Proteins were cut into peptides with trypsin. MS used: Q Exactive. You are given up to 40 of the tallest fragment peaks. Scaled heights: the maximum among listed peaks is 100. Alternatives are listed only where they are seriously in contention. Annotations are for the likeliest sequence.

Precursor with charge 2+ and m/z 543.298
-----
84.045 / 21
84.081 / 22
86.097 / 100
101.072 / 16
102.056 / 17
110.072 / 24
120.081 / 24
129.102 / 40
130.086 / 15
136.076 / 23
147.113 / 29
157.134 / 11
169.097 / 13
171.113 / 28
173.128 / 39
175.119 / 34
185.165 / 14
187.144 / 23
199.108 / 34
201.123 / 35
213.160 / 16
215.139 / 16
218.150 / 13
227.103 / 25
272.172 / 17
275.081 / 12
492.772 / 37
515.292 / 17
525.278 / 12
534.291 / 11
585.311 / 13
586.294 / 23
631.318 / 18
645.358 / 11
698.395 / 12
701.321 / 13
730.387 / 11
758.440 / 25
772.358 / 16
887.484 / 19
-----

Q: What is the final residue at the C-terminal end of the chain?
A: Lysine, i.e. K.

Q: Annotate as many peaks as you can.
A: 147.113 = y1 +K, 218.150 = y2 +A, 645.358 = y6, 758.440 = y7 +L, 887.484 = y8 +E, 492.772 = y9^2 +P, 199.108 = b2 +TP, 129.102 = y1-18, 130.086 = y1-17, 201.123 = y2-17, 171.113 = a2, 534.291 = prec-18^2, 84.045 = imm. E-18, 84.081 = imm. K-17, 86.097 = imm. L/I, 101.072 = imm. Q, 102.056 = imm. E

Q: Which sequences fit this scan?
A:
  TPELEQGLAK (very strong, 99%)

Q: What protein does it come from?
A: TPR domain protein (MXAN_5924, Q1CZW2), residues 330 to 339.